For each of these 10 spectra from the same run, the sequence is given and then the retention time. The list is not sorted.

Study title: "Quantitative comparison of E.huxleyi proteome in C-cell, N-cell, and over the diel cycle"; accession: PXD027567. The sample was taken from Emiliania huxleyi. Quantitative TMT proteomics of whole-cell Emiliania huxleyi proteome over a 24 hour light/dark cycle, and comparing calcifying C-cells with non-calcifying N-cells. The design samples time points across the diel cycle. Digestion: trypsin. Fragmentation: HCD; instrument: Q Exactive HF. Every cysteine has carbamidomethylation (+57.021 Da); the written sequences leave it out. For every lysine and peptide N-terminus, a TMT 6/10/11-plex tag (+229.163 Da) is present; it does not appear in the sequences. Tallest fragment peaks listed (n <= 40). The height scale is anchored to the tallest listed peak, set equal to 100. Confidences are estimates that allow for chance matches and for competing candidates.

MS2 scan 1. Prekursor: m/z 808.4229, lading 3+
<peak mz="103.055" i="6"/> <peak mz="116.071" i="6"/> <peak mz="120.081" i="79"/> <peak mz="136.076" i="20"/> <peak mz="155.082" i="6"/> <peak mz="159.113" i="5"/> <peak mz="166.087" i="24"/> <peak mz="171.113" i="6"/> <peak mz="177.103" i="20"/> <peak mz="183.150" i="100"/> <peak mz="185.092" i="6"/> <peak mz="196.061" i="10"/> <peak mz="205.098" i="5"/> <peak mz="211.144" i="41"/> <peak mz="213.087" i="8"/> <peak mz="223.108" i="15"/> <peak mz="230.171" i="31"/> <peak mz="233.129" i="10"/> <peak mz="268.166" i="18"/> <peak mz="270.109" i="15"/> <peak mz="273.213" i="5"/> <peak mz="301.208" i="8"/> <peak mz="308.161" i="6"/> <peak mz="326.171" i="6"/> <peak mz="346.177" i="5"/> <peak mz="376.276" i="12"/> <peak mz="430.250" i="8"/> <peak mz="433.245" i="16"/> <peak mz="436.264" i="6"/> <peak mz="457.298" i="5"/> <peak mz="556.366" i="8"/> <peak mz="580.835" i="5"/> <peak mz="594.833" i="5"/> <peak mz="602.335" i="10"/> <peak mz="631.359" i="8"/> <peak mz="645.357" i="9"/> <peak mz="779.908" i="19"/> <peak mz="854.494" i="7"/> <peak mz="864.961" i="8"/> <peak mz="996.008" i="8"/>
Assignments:
| m/z | ion |
|---|---|
| 166.087 | y1 +F |
| 223.108 | y2 +G |
| 433.245 | y4 +PL |
| 301.208 | b1 +A |
| 430.250 | b2 +E |
| 602.335 | b4 +TA |
| 436.264 | b6^2+ +LR |
| 594.833 | b9^2+ +PGY |
| 645.357 | b10^2+ +T |
| 779.908 | b13^2+ +PGD |
| 864.961 | b15^2+ +LG |
| 996.008 | b17^2+ +FD |
| 205.098 | y2-H2O |
| 854.494 | b6-NH3 |
| 273.213 | a1 |
| 155.082 | int PG |
| 171.113 | int LG |
| 183.150 | int PL-CO |
| 185.092 | int DP-CO |
| 211.144 | int PL |
| 213.087 | int DP |
| 268.166 | int PLG |
| 270.109 | int PGD |
| 326.171 | int DPL |
| 120.081 | Imm-F |
| 136.076 | Imm-Y |
| 230.171 | tag ion |
What it could be:
1) AETALRPGYTPGDLGFDPLGF (prob. 0.99)
Recorded at 226.7 min

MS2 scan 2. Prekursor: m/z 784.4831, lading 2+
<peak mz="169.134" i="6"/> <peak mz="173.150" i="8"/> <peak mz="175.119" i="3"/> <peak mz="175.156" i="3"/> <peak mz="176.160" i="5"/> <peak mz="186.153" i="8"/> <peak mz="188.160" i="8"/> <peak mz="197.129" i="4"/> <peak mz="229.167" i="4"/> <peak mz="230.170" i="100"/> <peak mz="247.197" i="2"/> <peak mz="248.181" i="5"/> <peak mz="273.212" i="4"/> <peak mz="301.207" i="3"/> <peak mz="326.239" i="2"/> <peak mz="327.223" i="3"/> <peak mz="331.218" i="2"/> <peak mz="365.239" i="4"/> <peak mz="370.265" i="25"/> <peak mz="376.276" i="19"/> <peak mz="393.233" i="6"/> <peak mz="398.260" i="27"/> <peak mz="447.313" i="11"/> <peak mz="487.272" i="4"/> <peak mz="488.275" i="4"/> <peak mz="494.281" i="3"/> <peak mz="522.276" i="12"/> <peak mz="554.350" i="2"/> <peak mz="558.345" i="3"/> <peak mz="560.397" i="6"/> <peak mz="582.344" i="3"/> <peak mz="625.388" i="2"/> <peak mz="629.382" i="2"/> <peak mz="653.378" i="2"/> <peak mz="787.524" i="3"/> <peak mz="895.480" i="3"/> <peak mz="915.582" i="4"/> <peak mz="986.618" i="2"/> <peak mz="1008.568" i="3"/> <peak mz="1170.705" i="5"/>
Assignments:
| m/z | ion |
|---|---|
| 376.276 | y1 +K |
| 447.313 | y2 +A |
| 560.397 | y3 +L |
| 787.524 | y6 +GGL |
| 915.582 | y8 +GA |
| 986.618 | y9 +A |
| 1170.705 | y11 +PS |
| 327.223 | b1 +P |
| 398.260 | b2 +A |
| 582.344 | b4 +PS |
| 653.378 | b5 +A |
| 895.480 | b9 |
| 1008.568 | b10 +L |
| 370.265 | a2 |
| 554.350 | a4 |
| 625.388 | a5 |
| 230.170 | tag ion |
What it could be:
1) PAPSAGAGGLLAK (prob. 0.99)
Recorded at 118.0 min

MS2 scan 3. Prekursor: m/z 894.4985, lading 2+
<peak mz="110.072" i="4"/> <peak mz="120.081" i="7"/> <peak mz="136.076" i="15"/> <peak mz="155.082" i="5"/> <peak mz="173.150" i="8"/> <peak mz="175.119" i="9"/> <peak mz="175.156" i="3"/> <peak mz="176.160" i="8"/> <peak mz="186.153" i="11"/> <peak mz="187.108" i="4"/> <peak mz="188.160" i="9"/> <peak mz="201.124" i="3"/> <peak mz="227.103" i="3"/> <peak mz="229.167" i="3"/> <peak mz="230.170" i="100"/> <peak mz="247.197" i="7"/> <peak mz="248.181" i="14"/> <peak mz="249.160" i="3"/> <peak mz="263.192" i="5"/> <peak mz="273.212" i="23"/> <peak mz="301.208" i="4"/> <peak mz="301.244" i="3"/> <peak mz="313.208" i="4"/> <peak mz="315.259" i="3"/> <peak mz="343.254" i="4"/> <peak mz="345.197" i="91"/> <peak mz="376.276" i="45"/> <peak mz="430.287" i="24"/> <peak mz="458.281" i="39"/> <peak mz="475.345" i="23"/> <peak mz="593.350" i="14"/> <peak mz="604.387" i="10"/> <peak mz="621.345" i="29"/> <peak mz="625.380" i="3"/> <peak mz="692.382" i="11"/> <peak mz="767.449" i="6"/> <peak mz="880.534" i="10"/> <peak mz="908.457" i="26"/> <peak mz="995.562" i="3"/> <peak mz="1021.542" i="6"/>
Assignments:
| m/z | ion |
|---|---|
| 376.276 | y1 +K |
| 475.345 | y2 +V |
| 604.387 | y3 +E |
| 767.449 | y4 +Y |
| 880.534 | y5 +L |
| 995.562 | y6 +D |
| 345.197 | b1 +D |
| 458.281 | b2 +L |
| 621.345 | b3 +Y |
| 692.382 | b4 +A |
| 908.457 | b6 +TD |
| 1021.542 | b7 +L |
| 430.287 | a2 |
| 593.350 | a3 |
| 136.076 | Imm-Y |
| 230.170 | tag ion |
What it could be:
1) DLYATDLYEVK (prob. 0.99)
Recorded at 171.8 min

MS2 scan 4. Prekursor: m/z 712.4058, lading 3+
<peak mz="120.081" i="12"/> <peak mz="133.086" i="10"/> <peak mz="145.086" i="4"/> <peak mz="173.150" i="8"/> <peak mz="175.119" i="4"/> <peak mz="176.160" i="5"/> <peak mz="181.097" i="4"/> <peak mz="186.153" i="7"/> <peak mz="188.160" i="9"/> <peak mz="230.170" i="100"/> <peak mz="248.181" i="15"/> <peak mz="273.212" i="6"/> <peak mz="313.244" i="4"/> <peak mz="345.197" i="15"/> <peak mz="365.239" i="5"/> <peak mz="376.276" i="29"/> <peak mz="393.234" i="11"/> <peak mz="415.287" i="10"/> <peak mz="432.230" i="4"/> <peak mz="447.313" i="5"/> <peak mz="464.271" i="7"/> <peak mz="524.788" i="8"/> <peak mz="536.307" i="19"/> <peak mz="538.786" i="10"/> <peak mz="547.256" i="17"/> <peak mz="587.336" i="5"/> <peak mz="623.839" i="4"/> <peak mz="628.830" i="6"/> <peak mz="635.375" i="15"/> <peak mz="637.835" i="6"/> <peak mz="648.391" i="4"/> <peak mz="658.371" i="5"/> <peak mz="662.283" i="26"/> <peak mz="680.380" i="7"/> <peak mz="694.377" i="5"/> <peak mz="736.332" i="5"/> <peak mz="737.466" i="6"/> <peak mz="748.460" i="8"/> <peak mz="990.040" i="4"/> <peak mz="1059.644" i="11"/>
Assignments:
| m/z | ion |
|---|---|
| 376.276 | y1 +K |
| 536.307 | y2 +C |
| 635.375 | y3 +V |
| 748.460 | y4 +I |
| 1059.644 | y7 +PTL |
| 737.466 | y9^2+ +GK |
| 345.197 | b1 +D |
| 432.230 | b2 +S |
| 547.256 | b3 +D |
| 662.283 | b4 +N[+0.9840] |
| 538.786 | b6^2+ +GK |
| 637.835 | b8^2+ +PT |
| 694.377 | b9^2+ +L |
| 628.830 | b8-H2O^2+ |
| 230.170 | tag ion |
What it could be:
1) DSDN[+0.9840]GKPTLIVCK (prob. 0.99)
Recorded at 116.1 min

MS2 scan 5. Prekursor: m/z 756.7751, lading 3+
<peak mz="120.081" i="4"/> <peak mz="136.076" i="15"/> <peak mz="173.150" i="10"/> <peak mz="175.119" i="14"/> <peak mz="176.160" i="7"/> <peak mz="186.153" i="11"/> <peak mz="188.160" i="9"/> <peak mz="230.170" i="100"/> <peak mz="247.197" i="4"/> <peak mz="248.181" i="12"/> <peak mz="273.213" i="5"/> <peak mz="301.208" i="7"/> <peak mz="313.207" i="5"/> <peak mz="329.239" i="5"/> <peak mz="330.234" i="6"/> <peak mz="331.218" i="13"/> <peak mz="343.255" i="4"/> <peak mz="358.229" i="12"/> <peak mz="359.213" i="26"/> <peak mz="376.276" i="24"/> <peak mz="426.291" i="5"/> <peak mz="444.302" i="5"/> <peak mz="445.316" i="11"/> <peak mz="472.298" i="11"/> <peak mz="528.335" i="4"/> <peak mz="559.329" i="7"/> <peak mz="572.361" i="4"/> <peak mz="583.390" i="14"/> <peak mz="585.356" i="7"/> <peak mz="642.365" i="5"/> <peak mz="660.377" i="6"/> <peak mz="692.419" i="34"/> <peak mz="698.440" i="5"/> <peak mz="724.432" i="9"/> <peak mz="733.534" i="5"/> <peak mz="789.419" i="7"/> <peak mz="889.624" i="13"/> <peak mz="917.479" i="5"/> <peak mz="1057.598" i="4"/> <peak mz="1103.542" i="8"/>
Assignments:
| m/z | ion |
|---|---|
| 376.276 | y1 +K |
| 733.534 | y2 +K |
| 889.624 | y4 +GV |
| 445.316 | y4^2+ |
| 583.390 | y6^2+ +YI |
| 359.213 | b1 +E |
| 472.298 | b2 +L |
| 559.329 | b3 +S |
| 660.377 | b4 +T |
| 789.419 | b5 +E |
| 917.479 | b6 +Q |
| 1103.542 | b8 +AD |
| 642.365 | b4-H2O |
| 331.218 | a1 |
| 444.302 | a2 |
| 136.076 | Imm-Y |
| 230.170 | tag ion |
What it could be:
1) ELSTEQADYIGVKK (prob. 0.99)
Recorded at 124.7 min

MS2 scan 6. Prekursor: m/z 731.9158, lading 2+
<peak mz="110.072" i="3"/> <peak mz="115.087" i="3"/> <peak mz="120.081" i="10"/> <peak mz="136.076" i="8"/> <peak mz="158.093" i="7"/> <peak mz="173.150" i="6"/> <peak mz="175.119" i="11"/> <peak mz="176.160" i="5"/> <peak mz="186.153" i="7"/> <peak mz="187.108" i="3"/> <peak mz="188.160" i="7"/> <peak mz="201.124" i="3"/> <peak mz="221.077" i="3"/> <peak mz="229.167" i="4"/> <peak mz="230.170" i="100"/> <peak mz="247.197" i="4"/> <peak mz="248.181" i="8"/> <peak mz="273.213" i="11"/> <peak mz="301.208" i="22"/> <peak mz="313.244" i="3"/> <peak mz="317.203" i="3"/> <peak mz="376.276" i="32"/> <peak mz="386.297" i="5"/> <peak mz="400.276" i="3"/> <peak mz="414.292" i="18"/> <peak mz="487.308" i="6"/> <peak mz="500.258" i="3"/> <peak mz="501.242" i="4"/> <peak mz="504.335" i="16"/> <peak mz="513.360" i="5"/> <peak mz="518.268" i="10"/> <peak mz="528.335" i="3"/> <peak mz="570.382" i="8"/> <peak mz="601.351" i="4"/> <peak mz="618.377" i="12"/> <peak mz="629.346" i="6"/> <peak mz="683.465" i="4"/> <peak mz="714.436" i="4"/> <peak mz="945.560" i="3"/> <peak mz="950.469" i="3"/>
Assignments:
| m/z | ion |
|---|---|
| 175.119 | y1 +R |
| 518.268 | y5 |
| 950.469 | y9 |
| 301.208 | b1 +A |
| 414.292 | b2 +L |
| 513.360 | b3 +V |
| 570.382 | b4 +G |
| 683.465 | b5 +L |
| 945.560 | b7 +FD |
| 158.093 | y1-NH3 |
| 500.258 | y5-H2O |
| 501.242 | y5-NH3 |
| 273.213 | a1 |
| 386.297 | a2 |
| 120.081 | Imm-F |
| 230.170 | tag ion |
What it could be:
1) ALVGLFDQSGAR (prob. 0.99)
Recorded at 165.6 min

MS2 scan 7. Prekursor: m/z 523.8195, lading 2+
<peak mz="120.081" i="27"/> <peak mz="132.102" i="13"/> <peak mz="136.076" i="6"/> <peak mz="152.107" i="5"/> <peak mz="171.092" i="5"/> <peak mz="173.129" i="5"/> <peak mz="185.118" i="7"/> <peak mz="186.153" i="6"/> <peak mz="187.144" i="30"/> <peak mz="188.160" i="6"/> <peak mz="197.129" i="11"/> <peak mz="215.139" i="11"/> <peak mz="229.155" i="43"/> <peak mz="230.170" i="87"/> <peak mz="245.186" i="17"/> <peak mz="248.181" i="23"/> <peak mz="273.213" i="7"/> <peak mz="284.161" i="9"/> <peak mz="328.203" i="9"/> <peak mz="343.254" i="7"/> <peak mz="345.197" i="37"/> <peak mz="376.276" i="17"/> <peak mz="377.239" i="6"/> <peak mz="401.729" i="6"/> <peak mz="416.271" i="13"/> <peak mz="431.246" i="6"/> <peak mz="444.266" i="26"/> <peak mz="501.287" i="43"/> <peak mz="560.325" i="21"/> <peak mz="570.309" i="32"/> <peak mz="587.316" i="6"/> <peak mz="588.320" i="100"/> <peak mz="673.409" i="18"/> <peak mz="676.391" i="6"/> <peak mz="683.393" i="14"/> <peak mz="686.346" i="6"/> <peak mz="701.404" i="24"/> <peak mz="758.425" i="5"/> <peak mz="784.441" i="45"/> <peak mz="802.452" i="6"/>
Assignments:
| m/z | ion |
|---|---|
| 132.102 | y1 +L |
| 245.186 | y2 +L |
| 345.197 | b1 +D |
| 444.266 | b2 +V |
| 501.287 | b3 +G |
| 588.320 | b4 +S |
| 701.404 | b5 +L |
| 802.452 | b6 +T |
| 570.309 | b4-H2O |
| 683.393 | b5-H2O |
| 784.441 | b6-H2O |
| 416.271 | a2 |
| 560.325 | a4 |
| 673.409 | a5 |
| 187.144 | int LT-CO |
| 197.129 | int LT-H2O |
| 215.139 | int LT |
| 230.170 | tag ion |
What it could be:
1) DVGSLTLL (prob. 0.99)
Recorded at 198.6 min

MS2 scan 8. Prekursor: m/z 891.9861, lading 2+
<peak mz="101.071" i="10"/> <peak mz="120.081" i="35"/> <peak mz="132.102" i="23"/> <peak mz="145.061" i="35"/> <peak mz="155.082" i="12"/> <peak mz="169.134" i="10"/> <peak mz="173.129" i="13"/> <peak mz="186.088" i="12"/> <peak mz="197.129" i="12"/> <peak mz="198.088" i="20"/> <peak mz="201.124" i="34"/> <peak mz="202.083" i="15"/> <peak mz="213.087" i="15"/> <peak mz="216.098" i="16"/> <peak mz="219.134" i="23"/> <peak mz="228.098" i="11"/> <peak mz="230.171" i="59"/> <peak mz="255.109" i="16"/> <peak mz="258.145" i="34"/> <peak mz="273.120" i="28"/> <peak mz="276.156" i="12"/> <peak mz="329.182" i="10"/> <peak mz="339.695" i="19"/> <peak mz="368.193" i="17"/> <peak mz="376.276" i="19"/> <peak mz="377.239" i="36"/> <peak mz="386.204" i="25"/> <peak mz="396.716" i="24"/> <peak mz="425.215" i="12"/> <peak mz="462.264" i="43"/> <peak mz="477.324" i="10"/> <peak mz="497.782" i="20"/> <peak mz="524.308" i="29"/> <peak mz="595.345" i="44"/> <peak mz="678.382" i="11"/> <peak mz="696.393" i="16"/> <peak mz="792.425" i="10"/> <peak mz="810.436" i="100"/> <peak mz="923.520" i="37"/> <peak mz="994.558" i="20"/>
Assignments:
| m/z | ion |
|---|---|
| 132.102 | y1 +L |
| 219.134 | y2 +S |
| 276.156 | y3 +G |
| 377.239 | b1 +F |
| 524.308 | b2 +F |
| 595.345 | b3 +A |
| 696.393 | b4 +T |
| 810.436 | b5 +N |
| 923.520 | b6 +I |
| 994.558 | b7 +A |
| 201.124 | y2-H2O |
| 258.145 | y3-H2O |
| 329.182 | y4-H2O |
| 386.204 | y5-H2O |
| 678.382 | b4-H2O |
| 792.425 | b5-H2O |
| 145.061 | int SG |
| 186.088 | int GAG |
| 198.088 | int TN-H2O |
| 202.083 | int SGG |
| 216.098 | int TN |
| 273.120 | int ASGG |
| 120.081 | Imm-F |
| 230.171 | tag ion |
What it could be:
1) FFATNIASGGLAGAGSL (prob. 0.99)
Recorded at 225.5 min

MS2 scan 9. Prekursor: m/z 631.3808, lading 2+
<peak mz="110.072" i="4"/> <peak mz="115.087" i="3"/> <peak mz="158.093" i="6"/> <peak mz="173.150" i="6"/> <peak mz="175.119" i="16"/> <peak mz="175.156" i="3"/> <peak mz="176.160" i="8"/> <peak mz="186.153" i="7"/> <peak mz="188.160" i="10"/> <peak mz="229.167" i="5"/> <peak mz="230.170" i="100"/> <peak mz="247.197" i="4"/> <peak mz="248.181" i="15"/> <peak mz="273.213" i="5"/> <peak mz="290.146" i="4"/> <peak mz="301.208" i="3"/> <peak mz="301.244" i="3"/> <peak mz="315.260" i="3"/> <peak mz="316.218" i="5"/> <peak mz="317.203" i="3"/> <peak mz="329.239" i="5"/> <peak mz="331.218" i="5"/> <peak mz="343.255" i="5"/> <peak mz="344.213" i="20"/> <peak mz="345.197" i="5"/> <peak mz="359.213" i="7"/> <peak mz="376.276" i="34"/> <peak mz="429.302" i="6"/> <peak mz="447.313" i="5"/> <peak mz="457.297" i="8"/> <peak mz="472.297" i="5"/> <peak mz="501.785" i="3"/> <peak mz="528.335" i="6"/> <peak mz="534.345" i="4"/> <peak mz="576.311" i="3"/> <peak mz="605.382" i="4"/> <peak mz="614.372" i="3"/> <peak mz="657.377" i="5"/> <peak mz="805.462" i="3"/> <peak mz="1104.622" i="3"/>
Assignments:
| m/z | ion |
|---|---|
| 376.276 | y1 +K |
| 447.313 | y2 +A |
| 534.345 | y3 +S |
| 605.382 | y4 +A |
| 805.462 | y6 +AE |
| 344.213 | b1 +N |
| 457.297 | b2 +L |
| 528.335 | b3 +A |
| 657.377 | b4 +E |
| 316.218 | a1 |
| 429.302 | a2 |
| 230.170 | tag ion |
What it could be:
1) NLAEASAK (prob. 0.99)
Recorded at 46.9 min

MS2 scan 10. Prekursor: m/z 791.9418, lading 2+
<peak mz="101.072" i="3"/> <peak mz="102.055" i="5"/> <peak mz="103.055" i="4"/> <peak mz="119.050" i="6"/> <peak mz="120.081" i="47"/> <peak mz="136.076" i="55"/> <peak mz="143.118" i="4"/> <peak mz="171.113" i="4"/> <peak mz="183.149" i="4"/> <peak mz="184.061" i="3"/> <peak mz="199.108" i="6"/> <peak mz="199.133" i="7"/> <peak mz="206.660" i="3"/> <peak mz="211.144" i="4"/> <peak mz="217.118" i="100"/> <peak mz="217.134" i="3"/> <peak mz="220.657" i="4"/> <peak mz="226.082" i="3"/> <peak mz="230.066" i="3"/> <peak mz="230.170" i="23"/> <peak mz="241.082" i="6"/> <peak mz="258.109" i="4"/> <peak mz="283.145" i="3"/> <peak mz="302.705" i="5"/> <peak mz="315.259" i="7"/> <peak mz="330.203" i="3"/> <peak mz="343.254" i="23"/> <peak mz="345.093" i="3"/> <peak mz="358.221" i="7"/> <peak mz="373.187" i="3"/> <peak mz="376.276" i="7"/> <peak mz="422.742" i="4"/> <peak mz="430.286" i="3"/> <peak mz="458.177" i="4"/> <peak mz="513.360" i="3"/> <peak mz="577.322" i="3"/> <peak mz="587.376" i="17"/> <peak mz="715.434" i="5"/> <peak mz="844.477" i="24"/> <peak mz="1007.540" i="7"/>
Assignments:
| m/z | ion |
|---|---|
| 217.118 | y2 +PT |
| 330.203 | y3 +I |
| 343.254 | b1 +L |
| 587.376 | b3 +PF |
| 715.434 | b4 +Q |
| 844.477 | b5 +E |
| 1007.540 | b6 +Y |
| 102.055 | y1-H2O |
| 199.108 | y2-H2O |
| 315.259 | a1 |
| 183.149 | int IP-CO |
| 211.144 | int IP |
| 258.109 | int QE |
| 373.187 | int PFQ |
| 101.072 | Imm-Q |
| 120.081 | Imm-F |
| 136.076 | Imm-Y |
| 230.170 | tag ion |
What it could be:
1) LPFQEYFVIPT (prob. 0.99)
Recorded at 241.4 min